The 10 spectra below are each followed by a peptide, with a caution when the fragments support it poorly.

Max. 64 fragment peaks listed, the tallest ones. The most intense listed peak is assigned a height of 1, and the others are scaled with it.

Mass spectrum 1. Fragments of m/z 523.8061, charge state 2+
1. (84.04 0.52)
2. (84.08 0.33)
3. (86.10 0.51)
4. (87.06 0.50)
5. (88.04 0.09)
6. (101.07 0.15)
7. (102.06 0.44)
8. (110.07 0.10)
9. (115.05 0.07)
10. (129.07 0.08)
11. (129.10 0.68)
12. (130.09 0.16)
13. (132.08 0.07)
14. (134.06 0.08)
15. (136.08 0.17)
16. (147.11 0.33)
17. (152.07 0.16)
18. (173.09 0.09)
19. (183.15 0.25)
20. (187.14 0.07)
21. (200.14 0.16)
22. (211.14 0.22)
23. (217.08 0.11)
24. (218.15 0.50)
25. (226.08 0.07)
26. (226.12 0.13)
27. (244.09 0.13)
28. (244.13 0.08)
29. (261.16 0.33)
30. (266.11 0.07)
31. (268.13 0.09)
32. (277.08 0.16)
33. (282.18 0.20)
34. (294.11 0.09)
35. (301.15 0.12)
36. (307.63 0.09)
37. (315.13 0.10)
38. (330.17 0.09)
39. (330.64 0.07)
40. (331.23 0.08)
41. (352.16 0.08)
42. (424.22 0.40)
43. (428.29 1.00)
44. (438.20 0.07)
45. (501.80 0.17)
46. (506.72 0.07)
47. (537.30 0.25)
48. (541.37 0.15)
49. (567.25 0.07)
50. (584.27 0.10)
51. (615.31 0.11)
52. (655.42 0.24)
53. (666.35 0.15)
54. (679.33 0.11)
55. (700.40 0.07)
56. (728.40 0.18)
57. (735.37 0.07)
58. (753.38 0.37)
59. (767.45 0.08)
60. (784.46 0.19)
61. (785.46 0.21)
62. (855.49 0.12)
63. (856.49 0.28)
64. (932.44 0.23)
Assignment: unidentified

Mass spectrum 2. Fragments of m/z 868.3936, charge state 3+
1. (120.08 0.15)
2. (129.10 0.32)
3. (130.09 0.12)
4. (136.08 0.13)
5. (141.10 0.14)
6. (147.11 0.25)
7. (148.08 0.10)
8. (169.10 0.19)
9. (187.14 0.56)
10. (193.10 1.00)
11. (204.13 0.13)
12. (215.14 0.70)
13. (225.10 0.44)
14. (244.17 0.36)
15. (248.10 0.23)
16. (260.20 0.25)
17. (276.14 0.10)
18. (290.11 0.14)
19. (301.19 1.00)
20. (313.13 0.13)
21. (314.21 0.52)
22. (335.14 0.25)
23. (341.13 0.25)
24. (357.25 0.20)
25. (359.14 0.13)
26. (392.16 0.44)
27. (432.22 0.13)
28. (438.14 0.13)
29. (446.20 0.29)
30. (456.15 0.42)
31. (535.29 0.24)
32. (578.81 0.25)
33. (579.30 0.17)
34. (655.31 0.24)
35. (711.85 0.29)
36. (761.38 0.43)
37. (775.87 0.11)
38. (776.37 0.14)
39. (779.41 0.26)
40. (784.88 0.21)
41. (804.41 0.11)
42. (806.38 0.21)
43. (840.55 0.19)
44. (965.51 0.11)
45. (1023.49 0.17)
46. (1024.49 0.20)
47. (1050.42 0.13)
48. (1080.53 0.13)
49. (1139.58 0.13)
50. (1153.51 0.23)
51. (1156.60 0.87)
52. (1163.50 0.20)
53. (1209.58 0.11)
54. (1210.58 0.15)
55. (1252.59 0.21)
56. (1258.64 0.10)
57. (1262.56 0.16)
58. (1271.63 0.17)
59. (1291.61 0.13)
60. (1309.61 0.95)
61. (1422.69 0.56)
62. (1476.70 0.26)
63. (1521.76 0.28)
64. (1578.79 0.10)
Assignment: none found

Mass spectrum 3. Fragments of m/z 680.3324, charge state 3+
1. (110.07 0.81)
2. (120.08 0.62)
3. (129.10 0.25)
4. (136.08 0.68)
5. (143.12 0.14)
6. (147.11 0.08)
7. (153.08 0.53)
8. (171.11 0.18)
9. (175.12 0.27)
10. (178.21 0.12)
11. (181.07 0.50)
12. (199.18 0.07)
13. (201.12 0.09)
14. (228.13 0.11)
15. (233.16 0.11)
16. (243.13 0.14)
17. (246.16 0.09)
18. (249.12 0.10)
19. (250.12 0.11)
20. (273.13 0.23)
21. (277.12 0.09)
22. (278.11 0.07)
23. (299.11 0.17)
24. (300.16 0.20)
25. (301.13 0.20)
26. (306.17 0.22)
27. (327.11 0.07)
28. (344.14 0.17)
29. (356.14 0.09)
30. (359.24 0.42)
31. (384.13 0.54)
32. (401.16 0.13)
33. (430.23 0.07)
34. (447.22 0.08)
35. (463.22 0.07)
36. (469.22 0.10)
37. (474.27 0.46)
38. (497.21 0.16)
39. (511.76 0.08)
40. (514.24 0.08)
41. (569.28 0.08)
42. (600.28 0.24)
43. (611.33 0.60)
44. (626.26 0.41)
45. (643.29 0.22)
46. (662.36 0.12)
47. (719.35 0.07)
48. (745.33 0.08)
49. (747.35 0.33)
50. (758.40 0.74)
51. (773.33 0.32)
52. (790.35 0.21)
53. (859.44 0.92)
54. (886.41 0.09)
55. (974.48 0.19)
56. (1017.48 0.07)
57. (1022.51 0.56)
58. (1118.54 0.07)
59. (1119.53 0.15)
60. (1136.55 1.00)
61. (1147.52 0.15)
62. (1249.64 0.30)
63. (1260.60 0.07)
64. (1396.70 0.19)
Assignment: [Acetyl]-HYGLEFINYTFHDIAR with an M+1 precursor
Match confidence: high
Calculated mass: 2036.9745 Da
Order not shown by the fragments: H1-E5
Interpreted peaks:
1136.55	y_9
859.44	y_7
110.07	immonium H
758.40	y_6
136.08	immonium Y
120.08	immonium F
611.33	y_5
1022.51	y_8
474.27	y_4
359.24	y_3
1249.64	y_10
175.12	y_1
306.17	y_5^2
300.16	int. GLE
1396.70	y_11
171.11	int. GL
1119.53	y_9-NH3
143.12	int. GL-CO
243.13	int. LE
250.12	int. NY-CO
228.13	int. IN
249.12	int. TF
246.16	y_2
277.12	int. EF
511.76	y_8^2
447.22	int. GLEF
430.23	y_7^2
463.22	int. YGLE
1118.54	y_9-H2O
278.11	int. NY

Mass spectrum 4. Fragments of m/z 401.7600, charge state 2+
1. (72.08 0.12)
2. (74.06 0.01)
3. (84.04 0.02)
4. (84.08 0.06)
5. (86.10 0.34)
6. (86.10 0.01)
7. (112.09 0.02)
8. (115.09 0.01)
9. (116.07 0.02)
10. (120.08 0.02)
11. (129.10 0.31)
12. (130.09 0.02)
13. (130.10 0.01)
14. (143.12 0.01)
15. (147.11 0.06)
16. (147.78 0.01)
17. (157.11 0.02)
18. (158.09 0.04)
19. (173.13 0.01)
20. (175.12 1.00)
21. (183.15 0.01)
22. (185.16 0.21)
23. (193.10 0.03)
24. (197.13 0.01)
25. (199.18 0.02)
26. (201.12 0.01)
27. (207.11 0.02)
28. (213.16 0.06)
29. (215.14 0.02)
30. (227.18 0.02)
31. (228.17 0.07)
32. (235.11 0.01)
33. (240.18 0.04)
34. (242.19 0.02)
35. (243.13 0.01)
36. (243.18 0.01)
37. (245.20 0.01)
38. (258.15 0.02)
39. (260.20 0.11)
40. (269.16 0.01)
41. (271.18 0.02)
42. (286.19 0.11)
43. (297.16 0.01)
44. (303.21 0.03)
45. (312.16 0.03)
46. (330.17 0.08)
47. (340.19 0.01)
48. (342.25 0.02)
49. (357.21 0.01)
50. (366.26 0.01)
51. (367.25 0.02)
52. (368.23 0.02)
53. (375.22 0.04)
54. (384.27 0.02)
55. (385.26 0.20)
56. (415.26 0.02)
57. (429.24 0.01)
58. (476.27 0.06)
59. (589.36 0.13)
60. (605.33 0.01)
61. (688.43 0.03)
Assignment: LVLTN[Deamidated]IK with an M+1 precursor
Match confidence: high
Calculated mass: 800.5008 Da
Order not shown by the fragments: none
Interpreted peaks:
86.10	immonium L/I
129.10	y_1-H2O
185.16	a_2
589.36	y_5
72.08	immonium V
260.20	y_2
330.17	int. LTN[Deamidated]
147.11	y_1
84.08	immonium K-NH3
476.27	y_4
213.16	b_2
375.22	y_3
688.43	y_6
312.16	int. LTN[Deamidated]-H2O
130.09	y_1-NH3
242.19	y_2-H2O
74.06	immonium T
357.21	y_3-H2O
429.24	int. VLTN[Deamidated]

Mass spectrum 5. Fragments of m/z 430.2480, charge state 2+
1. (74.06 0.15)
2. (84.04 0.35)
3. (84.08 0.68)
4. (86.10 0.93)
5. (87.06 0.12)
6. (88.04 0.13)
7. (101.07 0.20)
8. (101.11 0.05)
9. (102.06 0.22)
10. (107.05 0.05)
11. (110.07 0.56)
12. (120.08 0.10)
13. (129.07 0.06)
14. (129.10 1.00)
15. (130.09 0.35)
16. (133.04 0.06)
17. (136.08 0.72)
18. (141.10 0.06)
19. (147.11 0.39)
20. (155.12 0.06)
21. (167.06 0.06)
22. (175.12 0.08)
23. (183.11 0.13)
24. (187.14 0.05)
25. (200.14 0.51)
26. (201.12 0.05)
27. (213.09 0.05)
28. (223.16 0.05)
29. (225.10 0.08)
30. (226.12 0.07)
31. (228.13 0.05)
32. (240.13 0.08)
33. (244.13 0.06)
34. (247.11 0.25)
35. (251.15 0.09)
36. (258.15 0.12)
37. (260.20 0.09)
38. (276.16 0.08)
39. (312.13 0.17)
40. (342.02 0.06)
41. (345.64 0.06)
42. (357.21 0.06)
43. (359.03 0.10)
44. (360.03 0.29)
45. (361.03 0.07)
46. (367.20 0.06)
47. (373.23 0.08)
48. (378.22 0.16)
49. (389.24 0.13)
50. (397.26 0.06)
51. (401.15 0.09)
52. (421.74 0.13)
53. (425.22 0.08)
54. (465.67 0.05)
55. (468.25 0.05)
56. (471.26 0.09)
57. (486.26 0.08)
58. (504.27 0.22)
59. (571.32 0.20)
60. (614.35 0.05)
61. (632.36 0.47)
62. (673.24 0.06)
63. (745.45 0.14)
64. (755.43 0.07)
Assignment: NIKN[Deamidated]LEK
Match confidence: high
Calculated mass: 858.4811 Da
Order not shown by the fragments: none
Interpreted peaks:
129.10	y_1-H2O
86.10	immonium L/I
84.08	immonium K-NH3
200.14	a_2
632.36	y_5
147.11	y_1
130.09	y_1-NH3
84.04	immonium E-H2O
504.27	y_4
102.06	immonium E
745.45	y_6
421.74	prec-NH3^2
389.24	y_3
258.15	y_2-H2O
87.06	a_1
471.26	b_4
486.26	y_4-H2O
276.16	y_2
373.23	y_6^2
357.21	int. IKN[Deamidated]
101.11	immonium K
614.35	y_5-H2O
228.13	b_2

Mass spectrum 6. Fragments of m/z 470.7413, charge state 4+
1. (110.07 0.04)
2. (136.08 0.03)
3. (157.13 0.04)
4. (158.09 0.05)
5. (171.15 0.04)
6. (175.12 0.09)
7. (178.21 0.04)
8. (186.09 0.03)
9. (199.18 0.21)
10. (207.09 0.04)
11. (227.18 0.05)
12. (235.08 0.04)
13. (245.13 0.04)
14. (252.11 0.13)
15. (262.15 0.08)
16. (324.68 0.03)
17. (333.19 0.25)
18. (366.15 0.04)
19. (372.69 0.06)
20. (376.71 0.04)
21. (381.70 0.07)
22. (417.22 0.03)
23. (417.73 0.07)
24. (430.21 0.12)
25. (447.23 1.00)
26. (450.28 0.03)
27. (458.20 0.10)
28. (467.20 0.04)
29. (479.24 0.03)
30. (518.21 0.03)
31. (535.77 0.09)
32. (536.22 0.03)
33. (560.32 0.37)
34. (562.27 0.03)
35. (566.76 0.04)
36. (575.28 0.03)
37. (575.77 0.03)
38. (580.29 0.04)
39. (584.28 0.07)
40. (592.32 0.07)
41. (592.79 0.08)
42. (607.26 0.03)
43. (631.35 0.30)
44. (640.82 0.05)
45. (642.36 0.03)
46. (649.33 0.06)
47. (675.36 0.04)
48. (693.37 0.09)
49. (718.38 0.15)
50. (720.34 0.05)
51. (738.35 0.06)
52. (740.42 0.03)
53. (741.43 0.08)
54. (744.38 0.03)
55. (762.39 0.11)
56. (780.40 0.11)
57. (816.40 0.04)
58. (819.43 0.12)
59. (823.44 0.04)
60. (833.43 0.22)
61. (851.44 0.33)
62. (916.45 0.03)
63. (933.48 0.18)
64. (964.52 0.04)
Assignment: not identified

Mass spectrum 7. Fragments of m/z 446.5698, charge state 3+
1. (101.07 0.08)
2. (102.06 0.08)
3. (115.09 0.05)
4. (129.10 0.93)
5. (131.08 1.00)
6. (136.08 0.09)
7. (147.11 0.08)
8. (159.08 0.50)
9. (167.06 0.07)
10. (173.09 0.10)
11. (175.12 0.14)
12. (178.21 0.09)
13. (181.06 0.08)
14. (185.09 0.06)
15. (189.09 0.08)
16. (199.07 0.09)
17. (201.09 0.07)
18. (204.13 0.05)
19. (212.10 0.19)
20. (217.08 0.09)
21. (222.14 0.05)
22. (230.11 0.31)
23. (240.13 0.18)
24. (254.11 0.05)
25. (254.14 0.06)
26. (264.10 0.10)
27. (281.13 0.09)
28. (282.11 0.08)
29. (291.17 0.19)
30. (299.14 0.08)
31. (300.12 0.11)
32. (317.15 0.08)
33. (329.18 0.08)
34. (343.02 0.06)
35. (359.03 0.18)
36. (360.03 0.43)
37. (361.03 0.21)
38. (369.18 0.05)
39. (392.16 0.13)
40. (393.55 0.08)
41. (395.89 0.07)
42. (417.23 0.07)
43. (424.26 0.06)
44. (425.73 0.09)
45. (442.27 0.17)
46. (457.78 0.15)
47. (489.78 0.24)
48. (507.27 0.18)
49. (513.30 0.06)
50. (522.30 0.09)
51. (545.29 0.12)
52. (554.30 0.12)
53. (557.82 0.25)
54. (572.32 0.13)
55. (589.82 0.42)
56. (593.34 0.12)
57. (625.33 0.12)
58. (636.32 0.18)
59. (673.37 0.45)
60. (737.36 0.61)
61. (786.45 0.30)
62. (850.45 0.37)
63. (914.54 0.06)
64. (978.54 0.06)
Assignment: SAAEKITEGM[Oxidation]KR with an M+1 precursor
Match confidence: high
Calculated mass: 1335.6816 Da
Order not shown by the fragments: G9-K11
Interpreted peaks:
131.08	a_2
737.36	y_6
159.08	b_2
673.37	y_6-CH4SO
589.82	y_10^2
850.45	y_7
230.11	b_3
786.45	y_7-CH4SO
557.82	y_10-CH4SO^2
489.78	y_8^2
212.10	b_3-H2O
507.27	y_4
636.32	y_5
442.27	int. AEKI
457.78	y_8-CH4SO^2
175.12	y_1
572.32	y_5-CH4SO
554.30	y_9^2
545.29	y_9-H2O^2
593.34	y_11-CH4SO^2
625.33	y_11^2
173.09	int. AE-CO
425.73	y_7^2
522.30	y_9-CH4SO^2
393.55	y_10^3
102.06	immonium E
329.18	int. AEK
417.23	y_11^3
201.09	int. AE
978.54	y_8
254.14	y_4^2
914.54	y_8-CH4SO
222.14	y_4-CH4SO^2
369.18	y_6^2

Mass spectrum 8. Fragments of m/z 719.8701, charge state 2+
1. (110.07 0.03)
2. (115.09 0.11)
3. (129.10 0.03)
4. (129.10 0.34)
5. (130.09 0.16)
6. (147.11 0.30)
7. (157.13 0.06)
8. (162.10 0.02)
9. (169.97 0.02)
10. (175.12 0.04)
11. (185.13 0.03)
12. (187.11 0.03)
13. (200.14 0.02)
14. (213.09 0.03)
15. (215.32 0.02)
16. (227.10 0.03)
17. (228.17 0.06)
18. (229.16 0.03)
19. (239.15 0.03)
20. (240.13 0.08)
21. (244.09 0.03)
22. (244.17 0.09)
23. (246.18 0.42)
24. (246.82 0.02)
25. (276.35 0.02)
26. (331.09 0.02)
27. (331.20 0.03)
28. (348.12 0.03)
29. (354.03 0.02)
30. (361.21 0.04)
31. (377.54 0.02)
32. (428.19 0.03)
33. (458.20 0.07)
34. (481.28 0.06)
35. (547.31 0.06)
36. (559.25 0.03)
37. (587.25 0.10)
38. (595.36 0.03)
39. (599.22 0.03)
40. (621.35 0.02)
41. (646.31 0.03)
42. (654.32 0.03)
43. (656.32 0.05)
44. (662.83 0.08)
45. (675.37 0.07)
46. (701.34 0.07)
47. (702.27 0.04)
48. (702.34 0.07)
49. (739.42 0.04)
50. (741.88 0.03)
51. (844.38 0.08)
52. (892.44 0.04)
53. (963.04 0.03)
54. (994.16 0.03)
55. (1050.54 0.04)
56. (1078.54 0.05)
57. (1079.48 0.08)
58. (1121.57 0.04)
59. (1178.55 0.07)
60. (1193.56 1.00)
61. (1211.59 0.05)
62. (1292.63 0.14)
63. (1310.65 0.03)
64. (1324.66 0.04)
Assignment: no peptide assigned

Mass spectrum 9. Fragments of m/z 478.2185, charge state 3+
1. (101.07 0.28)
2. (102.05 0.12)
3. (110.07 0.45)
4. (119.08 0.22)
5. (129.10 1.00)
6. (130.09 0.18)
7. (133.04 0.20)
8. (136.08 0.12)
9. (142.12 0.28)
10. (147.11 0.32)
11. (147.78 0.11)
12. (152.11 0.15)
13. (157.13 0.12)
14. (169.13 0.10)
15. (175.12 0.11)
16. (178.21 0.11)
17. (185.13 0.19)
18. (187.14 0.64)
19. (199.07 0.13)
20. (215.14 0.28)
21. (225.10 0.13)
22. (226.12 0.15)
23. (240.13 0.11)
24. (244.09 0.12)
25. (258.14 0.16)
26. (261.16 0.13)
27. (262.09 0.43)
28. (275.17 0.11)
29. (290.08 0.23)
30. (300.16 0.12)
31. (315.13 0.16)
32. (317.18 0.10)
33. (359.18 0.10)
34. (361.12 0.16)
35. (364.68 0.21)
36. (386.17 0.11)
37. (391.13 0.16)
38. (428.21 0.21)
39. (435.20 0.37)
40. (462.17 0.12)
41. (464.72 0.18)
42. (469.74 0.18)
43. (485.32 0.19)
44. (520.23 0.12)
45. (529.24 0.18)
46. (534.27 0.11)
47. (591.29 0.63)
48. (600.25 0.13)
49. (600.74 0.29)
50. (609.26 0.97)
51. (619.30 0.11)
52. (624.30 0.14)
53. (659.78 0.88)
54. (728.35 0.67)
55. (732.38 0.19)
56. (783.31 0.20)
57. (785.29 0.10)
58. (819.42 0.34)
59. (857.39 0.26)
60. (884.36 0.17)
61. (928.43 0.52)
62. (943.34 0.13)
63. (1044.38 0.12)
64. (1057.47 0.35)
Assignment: LTC[Carbamidomethyl]EAEHGVC[Carbamidomethyl]QK with an M+1 precursor
Match confidence: high
Calculated mass: 1430.6282 Da
Order not shown by the fragments: none
Interpreted peaks:
129.10	y_1-H2O
609.26	y_10^2
659.78	y_11^2
728.35	y_6
187.14	a_2
591.29	y_5
928.43	y_8
110.07	immonium H
262.09	int. TC[Carbamidomethyl]
435.20	y_3
1057.47	y_9
147.11	y_1
600.74	y_10-NH3^2
215.14	b_2
101.07	immonium Q
857.39	y_7
290.08	int. C[Carbamidomethyl]E
364.68	y_6^2
133.04	immonium C(cam)
130.09	y_1-NH3
464.72	y_8^2
529.24	y_9^2
361.12	int. C[Carbamidomethyl]EA
391.13	int. TC[Carbamidomethyl]E
258.14	y_2-NH3
600.25	y_10-H2O^2
520.23	y_9-H2O^2
462.17	int. TC[Carbamidomethyl]EA
102.05	immonium E
275.17	y_2
534.27	y_4

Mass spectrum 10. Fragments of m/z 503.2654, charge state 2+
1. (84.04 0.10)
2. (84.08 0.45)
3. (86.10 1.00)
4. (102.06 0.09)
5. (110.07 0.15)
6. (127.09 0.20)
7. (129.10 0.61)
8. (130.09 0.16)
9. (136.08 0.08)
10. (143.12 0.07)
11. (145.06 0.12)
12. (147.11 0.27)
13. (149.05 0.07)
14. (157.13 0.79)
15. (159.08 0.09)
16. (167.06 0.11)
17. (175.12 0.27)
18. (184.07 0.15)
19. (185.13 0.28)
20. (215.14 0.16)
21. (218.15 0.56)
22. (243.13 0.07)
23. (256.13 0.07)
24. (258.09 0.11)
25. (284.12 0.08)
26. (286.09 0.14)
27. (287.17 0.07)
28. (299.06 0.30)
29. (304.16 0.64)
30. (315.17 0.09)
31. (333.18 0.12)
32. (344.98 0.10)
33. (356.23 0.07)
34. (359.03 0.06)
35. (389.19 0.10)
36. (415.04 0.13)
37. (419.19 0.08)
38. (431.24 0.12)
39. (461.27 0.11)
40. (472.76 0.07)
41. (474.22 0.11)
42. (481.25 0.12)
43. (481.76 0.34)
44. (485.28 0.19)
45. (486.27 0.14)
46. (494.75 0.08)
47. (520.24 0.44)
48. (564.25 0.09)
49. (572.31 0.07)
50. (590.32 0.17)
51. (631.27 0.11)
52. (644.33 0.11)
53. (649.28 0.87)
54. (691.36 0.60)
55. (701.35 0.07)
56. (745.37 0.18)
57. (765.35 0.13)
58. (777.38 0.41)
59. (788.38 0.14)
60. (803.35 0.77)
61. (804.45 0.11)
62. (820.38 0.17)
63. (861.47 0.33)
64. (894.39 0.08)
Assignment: [Acetyl]-TGLTEKDAK with an M+1 precursor
Match confidence: fairly high
Calculated mass: 1003.5186 Da
Order not shown by the fragments: none
Interpreted peaks:
86.10	immonium L/I
129.10	y_1-H2O
691.36	y_6
218.15	y_2
84.08	immonium K-NH3
861.47	y_8
147.11	y_1
590.32	y_5
130.09	y_1-NH3
431.24	y_8^2
333.18	y_3
474.22	int. TEKD
461.27	y_4
804.45	y_7
84.04	immonium E-H2O
315.17	y_3-H2O
102.06	immonium E
572.31	y_5-H2O

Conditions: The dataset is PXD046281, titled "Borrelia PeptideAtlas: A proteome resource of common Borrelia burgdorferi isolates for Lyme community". Sampled organism(s): Borreliella burgdorferi.